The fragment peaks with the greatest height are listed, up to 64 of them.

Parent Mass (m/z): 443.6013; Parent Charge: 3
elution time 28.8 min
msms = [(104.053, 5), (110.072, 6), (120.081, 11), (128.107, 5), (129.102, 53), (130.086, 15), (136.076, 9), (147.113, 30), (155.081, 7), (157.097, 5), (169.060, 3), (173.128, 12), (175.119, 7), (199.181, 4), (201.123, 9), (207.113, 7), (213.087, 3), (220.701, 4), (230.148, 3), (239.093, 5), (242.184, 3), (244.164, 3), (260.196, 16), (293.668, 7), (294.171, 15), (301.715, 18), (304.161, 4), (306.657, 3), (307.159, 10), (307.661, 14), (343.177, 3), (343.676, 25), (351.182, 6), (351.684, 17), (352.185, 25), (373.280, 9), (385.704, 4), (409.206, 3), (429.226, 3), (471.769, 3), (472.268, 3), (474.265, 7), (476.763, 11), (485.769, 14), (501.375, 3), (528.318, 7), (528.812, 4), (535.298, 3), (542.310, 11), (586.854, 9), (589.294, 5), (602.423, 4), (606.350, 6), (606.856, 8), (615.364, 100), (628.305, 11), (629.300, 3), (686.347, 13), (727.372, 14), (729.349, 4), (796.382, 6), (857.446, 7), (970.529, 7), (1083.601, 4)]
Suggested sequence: VGGRLEDTKLIK
Est. probability: 99%
Modifications: none
Calculated monoisotopic mass: 1327.7823 Da
Error: -0.2 ppm
Share of listed intensity explained: 43%
Backbone bonds with an ion: 7 of 11
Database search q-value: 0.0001
Protein match: T-complex protein 1 subunit epsilon (CCT5, P48643)
Residues: 215-226
Organism: Homo sapiens
Precursor neutral mass: 1327.782 Da
Residues the ladder does not order: G3-D7
Peaks accounted for: y11^2 at 615.364, a2 at 129.102, y1 at 147.113, y5^2 at 301.715, y2 at 260.196, y1-17 at 130.086, b7 at 727.372, y3 at 373.280, y10^2 at 586.854, b2 at 157.097, y5 at 602.423, y2-18 at 242.184, b10^2 at 535.298, internal TK at 230.148, y4 at 501.375

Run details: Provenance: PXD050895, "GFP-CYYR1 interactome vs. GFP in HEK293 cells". This sample is of Homo sapiens origin. Recorded for this sample: strain: HEK293; material: cell lysate; extract: GFP-Trap affinity pull-down. Digestion protease: trypsin. Fragmentation was carried out by HCD, with Q Exactive HF-X as the instrument.